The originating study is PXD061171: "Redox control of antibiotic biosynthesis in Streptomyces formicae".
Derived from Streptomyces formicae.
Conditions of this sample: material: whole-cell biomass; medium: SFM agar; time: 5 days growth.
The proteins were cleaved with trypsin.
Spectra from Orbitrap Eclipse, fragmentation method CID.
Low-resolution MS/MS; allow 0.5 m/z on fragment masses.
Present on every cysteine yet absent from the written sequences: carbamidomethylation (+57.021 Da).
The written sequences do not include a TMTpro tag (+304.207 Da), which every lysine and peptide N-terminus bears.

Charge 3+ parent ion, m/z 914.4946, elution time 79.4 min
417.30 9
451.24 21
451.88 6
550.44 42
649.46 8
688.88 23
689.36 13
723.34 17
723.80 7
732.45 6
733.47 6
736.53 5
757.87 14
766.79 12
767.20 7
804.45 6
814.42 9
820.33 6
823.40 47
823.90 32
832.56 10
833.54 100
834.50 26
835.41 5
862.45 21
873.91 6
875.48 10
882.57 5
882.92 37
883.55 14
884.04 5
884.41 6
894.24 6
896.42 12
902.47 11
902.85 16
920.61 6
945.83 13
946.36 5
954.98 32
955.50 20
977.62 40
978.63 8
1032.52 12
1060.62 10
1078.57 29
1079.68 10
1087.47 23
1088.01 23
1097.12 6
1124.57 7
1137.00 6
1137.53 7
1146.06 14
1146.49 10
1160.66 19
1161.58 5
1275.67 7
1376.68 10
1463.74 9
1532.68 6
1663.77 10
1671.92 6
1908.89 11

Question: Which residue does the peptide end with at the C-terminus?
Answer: K, lysine.

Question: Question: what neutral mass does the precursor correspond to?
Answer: Taking the proton mass 1.00728 off the m/z and then multiplying by 3 gives 2740.462 Da.

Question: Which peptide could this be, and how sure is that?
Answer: VDVDALDGADTSSITGSPSVVK (prob. 0.99)

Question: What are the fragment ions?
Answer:
451.24: y1
550.44: y2
649.46: y3
736.53: y4
833.54: y5
417.30: y5++
920.61: y6
977.62: y7
1078.57: y8
804.45: b5
1032.52: b7
1160.66: b9
1275.67: b10
1376.68: b11
688.88: b11++
1463.74: b12
732.45: b12++
1663.77: b14
832.56: b14++
882.92: b15++
1908.89: b17
954.98: b17++
1146.06: b21++
1060.62: y8-H2O
723.34: b12-H2O++
1532.68: b13-H2O
766.79: b13-H2O++
823.40: b14-H2O++
873.91: b15-H2O++
902.47: b16-H2O++
1087.47: b20-H2O++
1137.00: b21-H2O++
834.50: y5 iso1
978.63: y7 iso1
1079.68: y8 iso1
1161.58: b9 iso1

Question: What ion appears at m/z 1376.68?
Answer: m/z: 1376.68 | Ion: b11 | Description: the first 11 residues (VDVDALDGADT), charge 1+